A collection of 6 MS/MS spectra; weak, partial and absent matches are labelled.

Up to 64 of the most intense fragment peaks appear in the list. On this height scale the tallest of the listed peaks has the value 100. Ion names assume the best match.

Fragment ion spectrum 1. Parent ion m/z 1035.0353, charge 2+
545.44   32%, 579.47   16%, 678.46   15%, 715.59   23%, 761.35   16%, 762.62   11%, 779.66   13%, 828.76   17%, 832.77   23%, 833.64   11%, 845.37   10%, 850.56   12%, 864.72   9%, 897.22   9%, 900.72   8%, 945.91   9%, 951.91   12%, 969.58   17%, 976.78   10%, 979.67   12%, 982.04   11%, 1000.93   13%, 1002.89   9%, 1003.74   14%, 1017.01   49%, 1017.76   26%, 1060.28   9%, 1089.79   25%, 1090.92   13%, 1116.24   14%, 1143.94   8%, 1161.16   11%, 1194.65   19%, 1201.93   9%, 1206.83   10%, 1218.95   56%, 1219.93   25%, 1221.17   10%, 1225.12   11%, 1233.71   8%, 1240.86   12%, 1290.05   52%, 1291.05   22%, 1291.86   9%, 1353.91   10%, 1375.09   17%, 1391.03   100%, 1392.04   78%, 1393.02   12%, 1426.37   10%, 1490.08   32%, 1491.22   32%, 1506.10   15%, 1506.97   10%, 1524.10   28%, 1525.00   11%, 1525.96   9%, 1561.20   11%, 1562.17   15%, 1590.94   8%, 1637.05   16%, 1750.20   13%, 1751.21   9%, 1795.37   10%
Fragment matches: {"545.44": "y5", "715.59": "y7", "828.76": "y8", "1089.79": "y10", "1218.95": "y11", "1290.05": "y12", "1391.03": "y13", "1490.08": "y14", "1561.20": "y15", "845.37": "y17^2", "579.47": "b6", "678.46": "b7", "779.66": "b8", "850.56": "b9", "979.67": "b10", "1240.86": "b12", "1353.91": "b13", "1524.10": "b15", "1637.05": "b16", "1750.20": "b17", "1201.93": "y11-17", "832.77": "b9-18", "833.64": "b9-18 isotope", "1090.92": "y10 isotope", "1219.93": "y11 isotope", "1291.05": "y12 isotope", "1392.04": "y13 isotope", "1491.22": "y14 isotope", "1525.00": "b15 isotope", "1751.21": "b17 isotope"}
Interpretation: DYTGAAVTAENFLAVLLGDK at M+1
Certainty: 0.99
Also possible: n/a
Bonds covered: 12 of 19

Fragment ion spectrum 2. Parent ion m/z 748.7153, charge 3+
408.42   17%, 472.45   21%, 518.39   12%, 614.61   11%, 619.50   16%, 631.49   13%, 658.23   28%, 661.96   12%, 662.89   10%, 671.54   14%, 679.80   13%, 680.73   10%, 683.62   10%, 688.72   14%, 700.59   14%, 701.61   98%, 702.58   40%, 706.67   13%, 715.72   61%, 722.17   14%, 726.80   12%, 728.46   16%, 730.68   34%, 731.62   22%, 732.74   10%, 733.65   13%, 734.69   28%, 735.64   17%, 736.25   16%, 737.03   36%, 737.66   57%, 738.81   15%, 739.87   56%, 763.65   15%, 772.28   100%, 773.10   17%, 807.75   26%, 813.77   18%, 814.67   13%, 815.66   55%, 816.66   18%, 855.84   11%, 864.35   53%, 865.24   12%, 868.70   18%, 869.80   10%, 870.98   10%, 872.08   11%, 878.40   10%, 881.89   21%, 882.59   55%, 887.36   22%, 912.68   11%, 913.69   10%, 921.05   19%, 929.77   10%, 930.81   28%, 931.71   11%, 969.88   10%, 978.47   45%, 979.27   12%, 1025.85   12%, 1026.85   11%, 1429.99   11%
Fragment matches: {"472.45": "y4", "619.50": "y5", "815.66": "y7", "408.42": "y7^2", "930.81": "y8", "807.75": "y15^2", "864.35": "y16^2", "978.47": "y18^2", "518.39": "b4", "631.49": "b5", "658.23": "b12^2", "1429.99": "b13", "715.72": "b13^2", "813.77": "b15^2", "887.36": "b16^2", "700.59": "y6-18", "706.67": "b13-18^2", "816.66": "y7 isotope", "931.71": "y8 isotope"}
Interpretation: W[Dioxidation]ADILKPGSVNTDPVFPNNK
Certainty: 0.40
Also possible: n/a

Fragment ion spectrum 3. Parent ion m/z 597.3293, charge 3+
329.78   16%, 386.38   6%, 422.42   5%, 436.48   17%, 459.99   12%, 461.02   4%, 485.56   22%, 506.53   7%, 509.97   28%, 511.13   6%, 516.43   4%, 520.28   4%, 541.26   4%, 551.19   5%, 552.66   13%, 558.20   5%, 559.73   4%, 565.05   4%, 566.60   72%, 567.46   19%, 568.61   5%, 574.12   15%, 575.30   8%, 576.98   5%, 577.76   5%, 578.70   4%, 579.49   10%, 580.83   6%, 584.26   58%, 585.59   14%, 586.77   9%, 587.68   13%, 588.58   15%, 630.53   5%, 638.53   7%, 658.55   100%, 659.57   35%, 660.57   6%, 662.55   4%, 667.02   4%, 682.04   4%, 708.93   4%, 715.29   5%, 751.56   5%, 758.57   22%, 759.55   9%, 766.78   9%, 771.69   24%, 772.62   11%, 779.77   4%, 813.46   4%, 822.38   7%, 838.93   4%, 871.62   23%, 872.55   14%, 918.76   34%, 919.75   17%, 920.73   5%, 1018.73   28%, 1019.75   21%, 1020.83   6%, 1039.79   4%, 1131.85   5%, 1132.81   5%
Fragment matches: {"658.55": "y6", "329.78": "y6^2", "386.38": "y7^2", "918.76": "y8", "459.99": "y8^2", "516.43": "y9^2", "766.78": "y15^2", "630.53": "b6", "758.57": "b8", "871.62": "b9", "436.48": "b9^2", "1018.73": "b10", "509.97": "b10^2", "1131.85": "b11", "566.60": "b11^2", "771.69": "y7 or b15^2", "659.57": "y6 isotope", "759.55": "b8 isotope", "872.55": "b9 isotope", "919.75": "y8 isotope", "1019.75": "b10 isotope"}
Interpretation: WAMLGAAGIFIPEALTK at M+1
Certainty: 0.80
Also possible: n/a

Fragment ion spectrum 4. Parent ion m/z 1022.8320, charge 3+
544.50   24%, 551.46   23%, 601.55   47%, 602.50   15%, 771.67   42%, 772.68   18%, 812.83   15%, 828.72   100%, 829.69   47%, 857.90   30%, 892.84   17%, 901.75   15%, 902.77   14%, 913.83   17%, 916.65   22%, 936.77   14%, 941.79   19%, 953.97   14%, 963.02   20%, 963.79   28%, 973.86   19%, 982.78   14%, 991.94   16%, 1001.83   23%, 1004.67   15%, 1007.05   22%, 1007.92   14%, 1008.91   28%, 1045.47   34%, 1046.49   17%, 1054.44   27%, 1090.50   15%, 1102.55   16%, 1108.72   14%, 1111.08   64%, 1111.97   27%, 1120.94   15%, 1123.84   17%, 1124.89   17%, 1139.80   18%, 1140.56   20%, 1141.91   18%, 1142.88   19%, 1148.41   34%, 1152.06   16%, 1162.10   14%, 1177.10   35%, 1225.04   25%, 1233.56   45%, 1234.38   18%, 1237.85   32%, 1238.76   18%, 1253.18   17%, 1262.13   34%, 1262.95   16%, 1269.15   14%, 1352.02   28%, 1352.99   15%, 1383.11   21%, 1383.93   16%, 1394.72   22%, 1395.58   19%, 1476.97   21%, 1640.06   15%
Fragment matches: {"544.50": "y5", "601.55": "y6", "771.67": "y8", "828.72": "y9", "941.79": "y10", "1141.91": "y12", "1152.06": "y24^2", "1383.11": "y28^2", "1108.72": "b11", "1237.85": "b12", "1476.97": "b15", "913.83": "b18^2", "963.02": "b19^2", "1148.41": "b23^2", "1233.56": "b25^2", "1142.88": "y24-18^2", "602.50": "y6 isotope", "772.68": "y8 isotope", "829.69": "y9 isotope", "1238.76": "b12 isotope"}
Interpretation: DSVPMSFGGTEEPAAYGEVISIGGLGPSVNK at M+1
Certainty: 0.90
Also possible: n/a
Bonds covered: 12 of 30
From protein: L-dopachrome isomerase (SELMODRAFT_147673, D8QR97)
Position in protein: 45-75
Species: Selaginella moellendorffii

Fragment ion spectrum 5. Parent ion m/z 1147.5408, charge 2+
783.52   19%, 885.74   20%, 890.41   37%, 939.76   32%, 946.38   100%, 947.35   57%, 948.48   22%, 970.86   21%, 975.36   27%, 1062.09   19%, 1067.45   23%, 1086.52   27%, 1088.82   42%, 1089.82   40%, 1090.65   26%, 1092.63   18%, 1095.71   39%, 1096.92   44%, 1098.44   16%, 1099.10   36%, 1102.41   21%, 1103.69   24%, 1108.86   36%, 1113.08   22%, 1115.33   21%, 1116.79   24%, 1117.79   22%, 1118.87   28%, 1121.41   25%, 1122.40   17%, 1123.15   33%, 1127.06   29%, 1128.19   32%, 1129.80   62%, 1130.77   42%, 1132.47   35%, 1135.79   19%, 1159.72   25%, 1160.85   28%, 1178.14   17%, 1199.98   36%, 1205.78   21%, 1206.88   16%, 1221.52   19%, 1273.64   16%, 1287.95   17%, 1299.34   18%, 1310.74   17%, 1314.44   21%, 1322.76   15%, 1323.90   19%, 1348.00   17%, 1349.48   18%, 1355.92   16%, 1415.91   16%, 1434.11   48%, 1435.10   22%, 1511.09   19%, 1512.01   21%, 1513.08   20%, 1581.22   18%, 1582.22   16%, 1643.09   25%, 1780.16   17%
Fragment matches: {"1088.82": "y9", "1159.72": "y10", "1322.76": "y11", "890.41": "y15^2", "939.76": "y16^2", "783.52": "b7"}
Interpretation: NSDVVHMTSYAPLFVNNNDR at M+1
Certainty: 0.45
Also possible: NSDVVHMTSYAPLFVNN[Deamidated]NDR, probability 0.05
The 1 Da shift has two readings: isotope or deamidation.

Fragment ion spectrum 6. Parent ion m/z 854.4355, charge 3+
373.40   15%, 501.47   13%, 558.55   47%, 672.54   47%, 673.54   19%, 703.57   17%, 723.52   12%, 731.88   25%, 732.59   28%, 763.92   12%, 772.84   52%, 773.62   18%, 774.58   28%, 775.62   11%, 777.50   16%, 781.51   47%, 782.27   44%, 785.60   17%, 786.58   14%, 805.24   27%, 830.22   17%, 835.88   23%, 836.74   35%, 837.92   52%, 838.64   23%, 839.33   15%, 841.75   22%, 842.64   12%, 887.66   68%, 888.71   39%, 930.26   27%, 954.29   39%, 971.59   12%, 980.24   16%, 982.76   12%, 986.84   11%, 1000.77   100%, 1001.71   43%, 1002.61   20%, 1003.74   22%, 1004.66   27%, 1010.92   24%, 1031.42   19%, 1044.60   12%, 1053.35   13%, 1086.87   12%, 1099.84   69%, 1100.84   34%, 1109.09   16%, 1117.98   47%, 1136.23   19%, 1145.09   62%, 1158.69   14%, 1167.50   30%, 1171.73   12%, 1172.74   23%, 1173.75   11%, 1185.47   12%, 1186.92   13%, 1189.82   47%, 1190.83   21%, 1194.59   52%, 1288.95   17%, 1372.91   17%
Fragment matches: {"373.40": "y3", "501.47": "y4", "558.55": "y5", "672.54": "y6", "785.60": "y7", "1003.74": "y8", "1189.82": "y10", "781.51": "y14^2", "837.92": "y15^2", "930.26": "y17^2", "1053.35": "y19^2", "1117.98": "y20^2", "1167.50": "y21^2", "703.57": "b6", "774.58": "b7", "887.66": "b8", "1000.77": "b9", "1099.84": "b10", "1186.92": "b11", "1372.91": "b13", "1031.42": "b19^2", "1171.73": "y10-18", "1172.74": "y10-17", "982.76": "b9-18", "1185.47": "b22-18^2", "673.54": "y6 isotope", "775.62": "b7 isotope", "888.71": "b8 isotope", "1001.71": "b9 isotope", "1100.84": "b10 isotope", "1173.75": "y10-17 isotope", "1190.83": "y10 isotope"}
Interpretation: DIVEM[Oxidation]VALIVSDAGEW[Dioxidation]LNGQVVR
Certainty: 0.75
Also possible: n/a

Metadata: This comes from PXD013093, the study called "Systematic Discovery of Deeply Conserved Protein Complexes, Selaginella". Material from Selaginella moellendorffii was analysed. Enzyme used for proteolysis: trypsin. The measurements were made on Orbitrap Fusion Lumos. Fragment tolerance: 0.5 m/z.